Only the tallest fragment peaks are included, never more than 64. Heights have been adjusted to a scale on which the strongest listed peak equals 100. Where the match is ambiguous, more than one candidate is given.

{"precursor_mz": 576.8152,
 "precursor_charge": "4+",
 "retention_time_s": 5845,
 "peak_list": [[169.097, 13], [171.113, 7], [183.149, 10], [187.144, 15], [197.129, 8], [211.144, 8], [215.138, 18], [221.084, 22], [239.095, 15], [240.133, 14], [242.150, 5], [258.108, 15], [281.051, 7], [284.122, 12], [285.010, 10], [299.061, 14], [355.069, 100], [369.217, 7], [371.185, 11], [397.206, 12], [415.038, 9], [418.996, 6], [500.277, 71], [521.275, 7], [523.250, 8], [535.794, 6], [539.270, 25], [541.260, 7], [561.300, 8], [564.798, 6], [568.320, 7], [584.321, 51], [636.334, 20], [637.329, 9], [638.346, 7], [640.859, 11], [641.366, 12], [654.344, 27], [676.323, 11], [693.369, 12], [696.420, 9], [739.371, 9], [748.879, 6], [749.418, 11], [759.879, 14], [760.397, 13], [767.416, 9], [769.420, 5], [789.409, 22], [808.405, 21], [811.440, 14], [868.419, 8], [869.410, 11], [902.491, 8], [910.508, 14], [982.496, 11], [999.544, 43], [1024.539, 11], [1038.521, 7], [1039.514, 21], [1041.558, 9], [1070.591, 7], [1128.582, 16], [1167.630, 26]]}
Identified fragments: [(561.300, "y5"), (676.323, "y6"), (789.409, "y7"), (902.491, "y8"), (999.544, "y9"), (500.277, "y9^2"), (1070.591, "y10"), (535.794, "y10^2"), (1167.630, "y11"), (584.321, "y11^2"), (640.859, "y12^2"), (769.420, "y14^2"), (541.260, "b5"), (654.344, "b6"), (240.133, "b2-18"), (169.097, "b3-18^2"), (523.250, "b5-18"), (636.334, "b6-18"), (749.418, "b7-18"), (693.369, "b13-17^2"), (183.149, "internal LP-28"), (211.144, "internal LP"), (242.150, "internal LQ"), (258.108, "internal QE"), (284.122, "internal PAD"), (397.206, "internal PADI"), (638.346, "internal PADILQ"), (641.366, "y12^2 13C")]
Call: EKPADILQELPAPLLDDNGKK (very high)
PTMs: none
Chemical formula: C102H170N26O34
Precursor mass error: -2.4 ppm
Explained intensity: 48%
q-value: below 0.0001
From protein: Elongator complex protein 4 (Elp4, A0A9J7JU71)
Taxon: Cricetulus griseus
Probably co-isolated: LTESGLSMVDWHLIK (3+, m/z 576.97): b2 215.138, y5 696.420, y6 811.440, y7 910.508, y8 1041.558, y9 1128.582

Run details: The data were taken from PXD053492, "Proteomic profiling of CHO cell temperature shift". The sample was obtained from Cricetulus griseus. Peptides were produced with trypsin as the protease. Acquisition: HCD on Orbitrap Eclipse.